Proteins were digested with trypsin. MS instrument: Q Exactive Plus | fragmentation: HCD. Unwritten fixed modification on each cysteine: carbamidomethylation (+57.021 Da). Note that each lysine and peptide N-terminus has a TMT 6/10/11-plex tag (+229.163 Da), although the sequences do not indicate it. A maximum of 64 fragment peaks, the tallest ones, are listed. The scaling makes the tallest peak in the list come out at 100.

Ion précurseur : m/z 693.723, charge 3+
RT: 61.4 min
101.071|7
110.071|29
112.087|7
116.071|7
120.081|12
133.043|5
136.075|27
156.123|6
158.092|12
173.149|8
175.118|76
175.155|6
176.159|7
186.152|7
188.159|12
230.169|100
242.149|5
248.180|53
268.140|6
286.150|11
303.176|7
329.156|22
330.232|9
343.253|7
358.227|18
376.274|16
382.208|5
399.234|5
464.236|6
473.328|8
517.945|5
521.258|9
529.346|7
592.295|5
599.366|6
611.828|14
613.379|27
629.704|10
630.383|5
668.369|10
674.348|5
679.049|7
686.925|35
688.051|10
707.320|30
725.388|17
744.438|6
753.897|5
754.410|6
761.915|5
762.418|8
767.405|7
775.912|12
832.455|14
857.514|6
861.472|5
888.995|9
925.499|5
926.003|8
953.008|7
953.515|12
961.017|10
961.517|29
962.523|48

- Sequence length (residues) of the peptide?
  Its length is 14 residues.

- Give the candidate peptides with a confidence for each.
  1. QM[+31.9898]ADTGKLNTLLQR (highly likely, 90%)

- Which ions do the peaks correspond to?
  230.169 = intact tag, 175.118 = y1, 686.925 = y10++, 707.320 = b4, 358.227 = b1, 725.388 = b9++, 832.455 = b11++, 611.828 = b7++, 158.092 = y1-NH3, 775.912 = b10++, 286.150 = y2-NH3, 668.369 = b8++, 688.051 = precursor-NH3+++, 330.232 = a1, 888.995 = b12++, 521.258 = b2, 767.405 = b10-NH3++, 303.176 = y2, 529.346 = y4, 112.087 = R-NH3 immonium, 101.071 = Q immonium, 744.438 = y6, 857.514 = y7, 399.234 = y3-NH3, 861.472 = y13++, 592.295 = b3, 242.149 = int LQ